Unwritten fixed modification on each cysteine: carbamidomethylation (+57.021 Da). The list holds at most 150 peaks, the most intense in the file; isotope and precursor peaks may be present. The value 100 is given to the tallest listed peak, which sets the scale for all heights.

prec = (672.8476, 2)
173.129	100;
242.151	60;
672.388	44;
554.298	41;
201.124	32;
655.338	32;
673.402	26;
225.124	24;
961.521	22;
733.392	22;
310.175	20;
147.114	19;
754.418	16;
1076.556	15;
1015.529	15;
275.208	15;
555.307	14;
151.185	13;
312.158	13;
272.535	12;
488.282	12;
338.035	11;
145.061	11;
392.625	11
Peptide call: SIENFVTPFYK
Confidence: 99%
PTMs: none
Theoretical neutral mass: 1343.6762 Da
Error: +3.3 ppm
Order not shown by the fragments: S1-I2, N4-F5, P8-F9
Marked peaks:
mz,ion
147.11,y1
173.13,a2
201.12,b2
310.18,y2
312.16,b3-H2O
554.30,y4
655.34,y5
754.42,y6
1015.53,y8

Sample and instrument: Conditions of this sample: organism: Plasmodium falciparum; strain: NF54; extract: streptavidin pull-down of biotinylated proteins; method: nanoLC-MS/MS Orbitrap Exploris 480 DDA positive mode. The peptides come from proteins digested with trypsin. For these spectra the fragmentation method was HCD.